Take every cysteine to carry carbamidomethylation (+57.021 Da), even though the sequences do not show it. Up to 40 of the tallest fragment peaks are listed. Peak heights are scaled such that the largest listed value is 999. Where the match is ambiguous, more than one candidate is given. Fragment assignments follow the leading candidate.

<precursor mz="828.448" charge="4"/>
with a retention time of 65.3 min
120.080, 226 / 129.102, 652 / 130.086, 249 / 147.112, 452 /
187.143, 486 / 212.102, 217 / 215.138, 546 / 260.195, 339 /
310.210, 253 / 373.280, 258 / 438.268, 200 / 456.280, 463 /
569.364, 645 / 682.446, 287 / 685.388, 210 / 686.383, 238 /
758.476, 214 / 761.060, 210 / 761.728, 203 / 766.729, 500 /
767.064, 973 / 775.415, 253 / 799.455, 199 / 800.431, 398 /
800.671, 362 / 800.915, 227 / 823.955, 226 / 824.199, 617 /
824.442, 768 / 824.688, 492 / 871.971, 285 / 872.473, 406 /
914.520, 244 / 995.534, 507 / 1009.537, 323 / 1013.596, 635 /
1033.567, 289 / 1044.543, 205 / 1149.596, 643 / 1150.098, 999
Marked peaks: 147.112: y1; 260.195: y2; 373.280: y3; 187.143: y3++; 758.476: y7; 871.971: y15++; 1149.596: y20++; 766.729: y20+++; 215.138: b2; 685.388: b6; 914.520: b8; 1013.596: b9; 129.102: y1-H2O; 130.086: y1-NH3; 310.210: b3-H2O; 823.955: parent-H2O++++; 824.199: parent-NH3++++; 212.102: PN internal; 120.080: imm. F; 767.064: y20+++ 13C; 824.442: parent-NH3++++ 13C; 824.688: parent-NH3++++ 13C2; 872.473: y15++ 13C; 1150.098: y20++ 13C
Putative peptide: ITINKDTKVPNACLFTINKEDHTLGNIIK, highly likely, 90%
Molecular formula: C146H244N40O45S; Bonds covered: 9 of 28; Neutral mass: 3309.763 Da

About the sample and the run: This one is from Homo sapiens. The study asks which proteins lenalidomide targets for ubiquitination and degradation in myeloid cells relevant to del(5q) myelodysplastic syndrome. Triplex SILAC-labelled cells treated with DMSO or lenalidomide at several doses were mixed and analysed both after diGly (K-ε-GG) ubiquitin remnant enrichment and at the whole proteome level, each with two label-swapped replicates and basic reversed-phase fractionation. Sample conditions: extract: whole proteome; method: triplex SILAC (light/medium/heavy), basic reversed-phase fractionation, Q Exactive; silac mix: light lenalidomide 1 uM, medium lenalidomide 10 uM, heavy DMSO; fraction: 22. Proteolysis: trypsin. Acquired with HCD fragmentation.